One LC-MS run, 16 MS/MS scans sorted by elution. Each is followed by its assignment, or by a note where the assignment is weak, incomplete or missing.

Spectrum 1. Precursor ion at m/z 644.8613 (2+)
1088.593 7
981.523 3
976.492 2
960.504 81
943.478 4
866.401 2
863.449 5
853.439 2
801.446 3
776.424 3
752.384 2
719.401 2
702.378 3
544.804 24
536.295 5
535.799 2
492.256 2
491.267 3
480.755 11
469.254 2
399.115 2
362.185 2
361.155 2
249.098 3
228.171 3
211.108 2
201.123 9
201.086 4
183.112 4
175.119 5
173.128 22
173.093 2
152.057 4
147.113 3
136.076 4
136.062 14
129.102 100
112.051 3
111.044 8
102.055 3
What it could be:
* TVKPSGHLFFR [99%]
Precursor mass error: -0.6 ppm
Matched intensity: 53%
Bond coverage: 7 of 10
Source protein: BRO1 domain-containing protein BROX (BROX, Q5VW32)
Fragment annotation: 173.128 -> a2 | 175.119 -> y1 | 183.112 -> b2-H2O | 201.123 -> b2 | 228.171 -> int VK | 469.254 -> y3 | 480.755 -> y8 2+ | 492.256 -> int PSGHL | 535.799 -> y9-H2O 2+ | 536.295 -> y9-NH3 2+ | 544.804 -> y9 2+ | 702.378 -> y5-NH3 | 719.401 -> y5 | 776.424 -> y6 | 863.449 -> y7 | 943.478 -> y8-NH3 | 960.504 -> y8 | 1088.593 -> y9

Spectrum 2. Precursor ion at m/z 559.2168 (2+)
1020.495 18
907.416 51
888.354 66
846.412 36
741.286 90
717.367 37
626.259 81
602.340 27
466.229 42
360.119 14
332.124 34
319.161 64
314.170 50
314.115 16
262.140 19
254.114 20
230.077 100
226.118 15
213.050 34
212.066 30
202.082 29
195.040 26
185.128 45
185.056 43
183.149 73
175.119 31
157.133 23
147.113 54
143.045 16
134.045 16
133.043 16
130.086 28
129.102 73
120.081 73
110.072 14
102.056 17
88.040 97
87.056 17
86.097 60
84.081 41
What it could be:
* DNFDC[+57.0215]FGDK [99%]
Precursor mass error: +0.7 ppm
Matched intensity: 59%
Bond coverage: 7 of 8
Source protein: Condensin complex subunit 1 (NCAPD2, Q15021)
Fragment annotation: 84.081 -> imm. K-NH3 | 87.056 -> imm. N | 88.040 -> a1 | 120.081 -> imm. F | 129.102 -> y1-H2O | 130.086 -> y1-NH3 | 133.043 -> imm. C(cam) | 147.113 -> y1 | 202.082 -> a2 | 212.066 -> b2-H2O | 213.050 -> b2-NH3 | 230.077 -> b2 | 262.140 -> y2 | 319.161 -> y3 | 360.119 -> b3-NH3 | 466.229 -> y4 | 626.259 -> y5 | 741.286 -> y6 | 888.354 -> y7

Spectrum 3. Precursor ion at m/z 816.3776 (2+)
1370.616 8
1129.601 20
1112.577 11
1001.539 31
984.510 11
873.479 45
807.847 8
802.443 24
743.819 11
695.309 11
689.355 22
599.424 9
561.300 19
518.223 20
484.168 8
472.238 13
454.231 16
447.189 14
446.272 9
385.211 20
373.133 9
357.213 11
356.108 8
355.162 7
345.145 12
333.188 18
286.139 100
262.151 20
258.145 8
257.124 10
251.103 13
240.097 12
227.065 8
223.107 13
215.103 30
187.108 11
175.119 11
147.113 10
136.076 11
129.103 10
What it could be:
* EDEQ[+0.9840]QQALQDIASR [65%]
* EDEQQQALQDIASR selected as M+1 [20%]
* EDEQQ[+0.9840]QALQDIASR [15%]
Source protein: DNA ligase 3 (LIG3, P49916)
Fragment annotation under the best match: 175.119 -> y1 | 227.065 -> b2-H2O | 257.124 -> int QQ | 262.151 -> y2 | 333.188 -> y3 | 356.108 -> b3-H2O | 446.272 -> y4 | 561.300 -> y5 | 689.355 -> y6 | 802.443 -> y7 | 873.479 -> y8 | 984.510 -> y9-NH3 | 1001.539 -> y9 | 1112.577 -> y10-NH3 | 1129.601 -> y10 | 1370.616 -> b12

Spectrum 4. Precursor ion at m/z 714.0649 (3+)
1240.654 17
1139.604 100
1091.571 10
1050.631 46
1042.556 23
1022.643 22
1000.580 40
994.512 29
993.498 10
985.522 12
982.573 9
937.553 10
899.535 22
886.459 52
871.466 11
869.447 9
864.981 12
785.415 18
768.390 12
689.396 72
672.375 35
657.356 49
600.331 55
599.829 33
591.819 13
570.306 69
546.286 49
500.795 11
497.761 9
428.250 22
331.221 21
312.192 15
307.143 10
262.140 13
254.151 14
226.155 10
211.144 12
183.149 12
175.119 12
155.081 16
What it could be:
* KYILGNPLTPGVTQGPQIDK selected as M+1 [90%]
Matched intensity: 67%
Bond coverage: 10 of 19
Source protein: Aldehyde dehydrogenase 1A1 (ALDH1A1, P00352)
Fragment annotation: 155.081 -> int PG | 183.149 -> int PL-CO | 211.144 -> int PL | 254.151 -> int PGV | 262.140 -> y2 | 312.192 -> int PLT | 500.795 -> b9 2+ | 570.306 -> y11 2+ | 600.331 -> y5 | 657.356 -> y6 | 672.375 -> b6-NH3 | 689.396 -> b6 | 768.390 -> y7-NH3 | 785.415 -> y7 | 886.459 -> y8 | 899.535 -> b8 | 982.573 -> b9-H2O | 985.522 -> y9 | 1000.580 -> b9 | 1042.556 -> y10 | 1139.604 -> y11 | 1240.654 -> y12

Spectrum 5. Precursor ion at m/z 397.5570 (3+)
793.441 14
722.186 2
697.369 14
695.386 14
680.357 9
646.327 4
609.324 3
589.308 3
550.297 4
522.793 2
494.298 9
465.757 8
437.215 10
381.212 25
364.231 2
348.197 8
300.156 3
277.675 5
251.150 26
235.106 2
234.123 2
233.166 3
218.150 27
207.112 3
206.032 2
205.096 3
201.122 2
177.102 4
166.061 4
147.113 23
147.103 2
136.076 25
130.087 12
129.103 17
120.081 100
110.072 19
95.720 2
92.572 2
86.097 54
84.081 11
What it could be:
* FLHLADIYAK [99%]
Precursor mass error: -0.3 ppm
Matched intensity: 86%
Bond coverage: 8 of 9
Source protein: Protein RRP5 homolog (PDCD11, Q14690)
Fragment annotation: 84.081 -> imm. K-NH3 | 86.097 -> imm. L/I | 110.072 -> imm. H | 120.081 -> imm. F | 129.103 -> y1-H2O | 130.087 -> y1-NH3 | 136.076 -> imm. Y | 147.113 -> y1 | 201.122 -> y2-NH3 | 207.112 -> int YA-CO | 218.150 -> y2 | 233.166 -> a2 | 235.106 -> int YA | 251.150 -> int LH | 300.156 -> int LAD | 381.212 -> y3 | 437.215 -> int HLAD | 465.757 -> y8 2+ | 494.298 -> y4 | 609.324 -> y5 | 680.357 -> y6 | 697.369 -> b6 | 793.441 -> y7

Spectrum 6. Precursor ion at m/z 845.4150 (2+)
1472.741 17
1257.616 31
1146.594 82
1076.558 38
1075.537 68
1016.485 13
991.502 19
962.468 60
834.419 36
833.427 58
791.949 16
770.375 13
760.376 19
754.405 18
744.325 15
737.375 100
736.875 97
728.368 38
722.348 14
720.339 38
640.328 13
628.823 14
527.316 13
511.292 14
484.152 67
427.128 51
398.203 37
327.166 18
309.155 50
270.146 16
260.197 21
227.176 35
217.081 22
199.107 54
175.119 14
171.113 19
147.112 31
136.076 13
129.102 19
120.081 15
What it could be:
* SEPTQALELTEDDIK selected as M+1 [90%]
Matched intensity: 67%
Bond coverage: 8 of 14
Source protein: Thioredoxin-like protein 1 (TXNL1, O43396)
Fragment annotation: 129.102 -> y1-H2O | 147.112 -> y1 | 171.113 -> int PT-CO | 199.107 -> int PT | 217.081 -> b2 | 260.197 -> y2 | 309.155 -> int PTQ-H2O | 327.166 -> int PTQ | 398.203 -> int PTQA | 628.823 -> y11-H2O 2+ | 640.328 -> int PTQALE | 720.339 -> y6 | 728.368 -> y13-NH3 2+ | 736.875 -> y13 2+ | 737.375 -> y13 2+ isotope | 833.427 -> y7 | 962.468 -> y8 | 1075.537 -> y9 | 1146.594 -> y10 | 1257.616 -> y11-NH3 | 1472.741 -> y13

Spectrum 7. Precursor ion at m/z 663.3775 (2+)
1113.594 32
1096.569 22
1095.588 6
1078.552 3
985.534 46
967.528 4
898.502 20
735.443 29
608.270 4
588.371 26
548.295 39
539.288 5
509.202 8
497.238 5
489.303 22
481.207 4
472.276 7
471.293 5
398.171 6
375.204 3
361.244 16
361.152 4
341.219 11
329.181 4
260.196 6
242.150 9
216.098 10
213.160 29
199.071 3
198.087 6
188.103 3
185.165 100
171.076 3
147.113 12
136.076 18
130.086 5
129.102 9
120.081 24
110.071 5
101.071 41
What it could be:
* VIQSYFVQTLK [99%]
Precursor mass error: +1.0 ppm
Matched intensity: 94%
Bond coverage: 9 of 10
Source protein: Intraflagellar transport protein 25 homolog (IFT25, Q9Y547)
Fragment annotation: 101.071 -> imm. Q | 120.081 -> imm. F | 129.102 -> y1-H2O | 130.086 -> y1-NH3 | 136.076 -> imm. Y | 147.113 -> y1 | 185.165 -> a2 | 188.103 -> int QS-CO | 198.087 -> int QS-H2O | 213.160 -> b2 | 216.098 -> int QS | 242.150 -> int IQ | 260.196 -> y2 | 329.181 -> int IQS | 341.219 -> b3 | 361.244 -> y3 | 375.204 -> int FVQ | 398.171 -> int SYF | 471.293 -> y4-H2O | 472.276 -> y4-NH3 | 489.303 -> y4 | 497.238 -> int SYFV | 548.295 -> y9-H2O 2+ | 588.371 -> y5 | 735.443 -> y6 | 898.502 -> y7 | 967.528 -> y8-H2O | 985.534 -> y8 | 1095.588 -> y9-H2O | 1096.569 -> y9-NH3 | 1113.594 -> y9

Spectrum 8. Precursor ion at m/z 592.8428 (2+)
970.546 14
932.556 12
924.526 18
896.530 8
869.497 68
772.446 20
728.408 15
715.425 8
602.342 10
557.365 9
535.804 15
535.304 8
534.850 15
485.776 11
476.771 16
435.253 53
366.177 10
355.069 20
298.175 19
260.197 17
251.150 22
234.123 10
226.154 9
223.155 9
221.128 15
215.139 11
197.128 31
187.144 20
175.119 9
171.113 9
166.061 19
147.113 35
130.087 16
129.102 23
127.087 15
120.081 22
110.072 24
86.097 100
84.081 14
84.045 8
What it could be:
* ITTPGLQIWR [99%]
Precursor mass error: -0.2 ppm
Matched intensity: 52%
Bond coverage: 6 of 9
Source protein: Villin-1 (VIL1, P09327)
Fragment annotation: 84.045 -> imm. Q-NH3 | 86.097 -> imm. L/I | 171.113 -> int GL | 175.119 -> y1 | 187.144 -> a2 | 197.128 -> b2-H2O | 215.139 -> b2 | 298.175 -> b3-H2O | 435.253 -> y7 2+ | 476.771 -> y8-H2O 2+ | 485.776 -> y8 2+ | 602.342 -> y4 | 715.425 -> y5 | 772.446 -> y6 | 869.497 -> y7 | 970.546 -> y8

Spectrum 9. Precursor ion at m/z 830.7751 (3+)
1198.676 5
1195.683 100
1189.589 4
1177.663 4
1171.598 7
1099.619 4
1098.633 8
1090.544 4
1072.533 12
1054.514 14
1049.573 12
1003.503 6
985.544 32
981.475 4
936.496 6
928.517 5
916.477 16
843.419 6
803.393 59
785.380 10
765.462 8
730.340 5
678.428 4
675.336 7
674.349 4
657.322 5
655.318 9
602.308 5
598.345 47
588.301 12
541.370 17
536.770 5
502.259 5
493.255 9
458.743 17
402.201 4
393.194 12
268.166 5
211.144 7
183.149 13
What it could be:
* [+42.0106]-M[+15.9949]LDLYSQISSVPIGYSHPALLK [90%]
Precursor mass error: +6.4 ppm
Matched intensity: 50%
Bond coverage: 7 of 21
Source protein: 4-aminobutyrate aminotransferase, mitochondrial (ABAT, P80404)
Fragment annotation: 183.149 -> int PI-CO | 211.144 -> int PI | 268.166 -> int PIG | 541.370 -> y5 | 598.345 -> y11 2+ | 655.318 -> int PIGYSH | 678.428 -> y6 | 765.462 -> y7 | 928.517 -> y8 | 985.544 -> y9 | 1098.633 -> y10 | 1177.663 -> y11-H2O | 1195.683 -> y11

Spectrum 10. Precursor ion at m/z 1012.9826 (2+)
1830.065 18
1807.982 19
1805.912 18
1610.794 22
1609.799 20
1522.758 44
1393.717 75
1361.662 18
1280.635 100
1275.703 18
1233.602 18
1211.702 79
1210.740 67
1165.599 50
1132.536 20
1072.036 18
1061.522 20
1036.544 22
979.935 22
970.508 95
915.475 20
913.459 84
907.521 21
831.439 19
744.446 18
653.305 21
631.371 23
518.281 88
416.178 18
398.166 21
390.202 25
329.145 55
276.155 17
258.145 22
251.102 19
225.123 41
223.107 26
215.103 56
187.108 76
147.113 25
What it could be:
* DVNSSELDEEYLIELEK [99%]
Precursor mass error: +1.6 ppm
Matched intensity: 53%
Bond coverage: 14 of 16
Source protein: Tetratricopeptide repeat protein 1 (TTC1, Q99614)
Fragment annotation: 147.113 -> y1 | 187.108 -> a2 | 215.103 -> b2 | 258.145 -> y2-H2O | 276.155 -> y2 | 329.145 -> b3 | 398.166 -> b4-H2O | 416.178 -> b4 | 518.281 -> y4 | 631.371 -> y5 | 744.446 -> y6 | 907.521 -> y7 | 1036.544 -> y8 | 1165.599 -> y9 | 1280.635 -> y10 | 1393.717 -> y11 | 1522.758 -> y12 | 1609.799 -> y13 | 1610.794 -> y13 isotope

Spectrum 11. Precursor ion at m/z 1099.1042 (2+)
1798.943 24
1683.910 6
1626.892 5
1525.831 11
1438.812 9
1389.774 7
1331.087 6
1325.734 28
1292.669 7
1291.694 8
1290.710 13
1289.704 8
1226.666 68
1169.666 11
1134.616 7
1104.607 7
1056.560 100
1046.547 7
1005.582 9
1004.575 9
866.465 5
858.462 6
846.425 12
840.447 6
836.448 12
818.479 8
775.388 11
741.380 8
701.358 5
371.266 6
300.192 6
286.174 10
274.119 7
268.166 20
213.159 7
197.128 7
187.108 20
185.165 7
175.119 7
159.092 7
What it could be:
* LTAIN[+0.9840]GTSLVGLPLAAC[+57.0215]QAAVR [99%]
Precursor mass error: +0.1 ppm
Matched intensity: 66%
Bond coverage: 12 of 21
Source protein: Amyloid-beta A4 precursor protein-binding family A member 3 (APBA3, O96018)
Fragment annotation: 175.119 -> y1 | 185.165 -> int LV-CO | 197.128 -> b2-H2O | 213.159 -> int LV | 268.166 -> b3-H2O | 286.174 -> b3 | 300.192 -> int SLV | 741.380 -> b8-H2O | 775.388 -> y7 | 846.425 -> y8 | 1056.560 -> y10 | 1226.666 -> y12 | 1325.734 -> y13 | 1438.812 -> y14 | 1525.831 -> y15 | 1626.892 -> y16 | 1683.910 -> y17 | 1798.943 -> y18

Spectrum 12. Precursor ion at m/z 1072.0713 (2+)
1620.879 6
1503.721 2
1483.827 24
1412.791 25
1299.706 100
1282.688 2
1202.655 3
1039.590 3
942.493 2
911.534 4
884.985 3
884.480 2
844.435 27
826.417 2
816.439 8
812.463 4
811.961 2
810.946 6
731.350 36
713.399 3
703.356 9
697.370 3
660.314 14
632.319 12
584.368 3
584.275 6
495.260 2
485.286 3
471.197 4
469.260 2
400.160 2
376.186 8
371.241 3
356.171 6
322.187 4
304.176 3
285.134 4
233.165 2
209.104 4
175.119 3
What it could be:
* FLDFHALPYQVVEVNPVR [99%]
Precursor mass error: +0.9 ppm
Matched intensity: 92%
Bond coverage: 13 of 17
Source protein: Prostaglandin E synthase 2 (PTGES2, Q9H7Z7)
Fragment annotation: 175.119 -> y1 | 209.104 -> int HA | 233.165 -> a2 | 285.134 -> int FH | 322.187 -> int HAL | 356.171 -> int FHA | 371.241 -> y3 | 376.186 -> b3 | 400.160 -> int DFH | 471.197 -> int DFHA | 485.286 -> y4 | 632.319 -> a5 | 660.314 -> b5 | 703.356 -> a6 | 713.399 -> y6 | 731.350 -> b6 | 810.946 -> y14 2+ | 812.463 -> y7 | 816.439 -> a7 | 844.435 -> b7 | 884.480 -> y15 2+ | 884.985 -> y15 2+ isotope | 911.534 -> y8 | 1039.590 -> y9 | 1202.655 -> y10 | 1282.688 -> y11-NH3 | 1299.706 -> y11 | 1412.791 -> y12 | 1483.827 -> y13 | 1620.879 -> y14

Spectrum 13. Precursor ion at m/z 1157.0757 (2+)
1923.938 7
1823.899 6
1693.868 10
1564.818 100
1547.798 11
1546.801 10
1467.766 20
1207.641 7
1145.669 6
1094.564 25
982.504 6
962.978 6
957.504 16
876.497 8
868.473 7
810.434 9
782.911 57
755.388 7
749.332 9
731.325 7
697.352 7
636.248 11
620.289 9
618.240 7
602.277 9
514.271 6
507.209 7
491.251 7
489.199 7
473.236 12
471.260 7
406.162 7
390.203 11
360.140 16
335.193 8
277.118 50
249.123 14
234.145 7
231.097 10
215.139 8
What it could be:
* FEITEEPPYIHFLNTFTSK [99%]
Precursor mass error: +0.1 ppm
Matched intensity: 85%
Bond coverage: 13 of 18
Source protein: Coronin-1B (CORO1B, Q9BR76)
Fragment annotation: 215.139 -> int IT | 231.097 -> int TE | 234.145 -> y2 | 249.123 -> a2 | 277.118 -> b2 | 335.193 -> y3 | 360.140 -> int TEE | 390.203 -> b3 | 471.260 -> int PPYI | 473.236 -> b4-H2O | 491.251 -> b4 | 602.277 -> b5-H2O | 620.289 -> b5 | 697.352 -> y6 | 731.325 -> b6-H2O | 749.332 -> b6 | 755.388 -> int PPYIHF | 782.911 -> y13 2+ | 810.434 -> y7 | 957.504 -> y8 | 1094.564 -> y9 | 1207.641 -> y10 | 1467.766 -> y12 | 1546.801 -> y13-H2O | 1547.798 -> y13-NH3 | 1564.818 -> y13 | 1693.868 -> y14 | 1923.938 -> y16

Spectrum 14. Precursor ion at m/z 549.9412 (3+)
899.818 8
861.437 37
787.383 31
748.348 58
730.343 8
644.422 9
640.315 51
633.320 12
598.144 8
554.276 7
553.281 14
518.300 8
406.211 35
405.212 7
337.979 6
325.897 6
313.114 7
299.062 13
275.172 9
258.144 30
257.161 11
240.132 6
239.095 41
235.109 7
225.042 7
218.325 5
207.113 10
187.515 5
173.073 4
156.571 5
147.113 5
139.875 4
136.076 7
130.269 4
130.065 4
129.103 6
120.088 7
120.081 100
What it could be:
* KEFLDDLFSFMQK [99%]
Precursor mass error: +0.2 ppm
Matched intensity: 74%
Bond coverage: 11 of 12
Fragment annotation: 120.081 -> imm. F | 129.103 -> y1-H2O | 147.113 -> y1 | 207.113 -> int FS-CO | 235.109 -> int FS | 240.132 -> b2-H2O | 257.161 -> y2-H2O | 258.144 -> b2 | 275.172 -> y2 | 405.212 -> b3 | 406.211 -> y3 | 518.300 -> b4 | 553.281 -> y4 | 633.320 -> b5 | 640.315 -> y5 | 730.343 -> b6-H2O | 748.348 -> b6 | 787.383 -> y6 | 861.437 -> b7

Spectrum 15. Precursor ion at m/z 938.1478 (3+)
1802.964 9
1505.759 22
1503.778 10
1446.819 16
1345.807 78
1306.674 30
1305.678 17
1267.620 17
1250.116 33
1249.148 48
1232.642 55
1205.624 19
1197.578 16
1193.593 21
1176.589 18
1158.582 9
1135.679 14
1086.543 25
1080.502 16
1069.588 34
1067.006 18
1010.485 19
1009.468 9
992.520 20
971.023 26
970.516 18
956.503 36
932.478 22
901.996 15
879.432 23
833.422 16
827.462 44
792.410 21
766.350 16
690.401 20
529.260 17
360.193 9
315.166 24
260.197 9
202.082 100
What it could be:
* SNISNDQLHALLC[+57.0215]IYLEHTESILK selected as M+1 [90%]
Matched intensity: 59%
Bond coverage: 14 of 23
Source protein: Fanconi anemia group D2 protein (FANCD2, Q9BXW9)
Fragment annotation: 202.082 -> b2 | 260.197 -> y2 | 315.166 -> b3 | 690.401 -> y6 | 827.462 -> y7 | 901.996 -> y15 2+ | 956.503 -> y8 | 970.516 -> y16 2+ | 971.023 -> y16 2+ isotope | 1009.468 -> b9 | 1069.588 -> y9 | 1080.502 -> b10 | 1193.593 -> b11 | 1205.624 -> y20 2+ | 1232.642 -> y10 | 1249.148 -> y21 2+ | 1267.620 -> b22-H2O 2+ | 1305.678 -> y22 2+ | 1306.674 -> b12 | 1505.759 -> y12 | 1802.964 -> y15

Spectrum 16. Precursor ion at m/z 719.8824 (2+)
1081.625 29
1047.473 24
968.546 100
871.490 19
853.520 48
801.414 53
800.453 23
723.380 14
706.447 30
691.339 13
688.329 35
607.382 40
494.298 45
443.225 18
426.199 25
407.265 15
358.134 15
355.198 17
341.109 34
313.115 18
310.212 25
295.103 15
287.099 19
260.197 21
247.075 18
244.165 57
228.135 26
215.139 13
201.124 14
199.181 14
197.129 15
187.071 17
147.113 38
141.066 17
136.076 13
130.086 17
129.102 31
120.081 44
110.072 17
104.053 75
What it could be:
* AN[+0.9840]GNLDFVLSFLK [99%]
Precursor mass error: -0.1 ppm
Matched intensity: 52%
Bond coverage: 10 of 12
Source protein: Leucine-rich PPR motif-containing protein, mitochondrial (LRPPRC, P42704)
Fragment annotation: 120.081 -> imm. F | 129.102 -> y1-H2O | 130.086 -> y1-NH3 | 147.113 -> y1 | 187.071 -> b2 | 201.124 -> int LS | 228.135 -> int NL | 260.197 -> y2 | 287.099 -> int N[+0.9840]GN | 341.109 -> b4-NH3 | 358.134 -> b4 | 407.265 -> y3 | 494.298 -> y4 | 607.382 -> y5 | 706.447 -> y6 | 853.520 -> y7 | 968.546 -> y8 | 1081.625 -> y9

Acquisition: Organism: Homo sapiens. Sample details: run type: fraction series; strain: Hep3B; material: cells; health: hepatocellular carcinoma; method: Q Exactive, data-dependent LC-MS/MS; fraction: fraction 17. The experiment used HCD for fragmentation.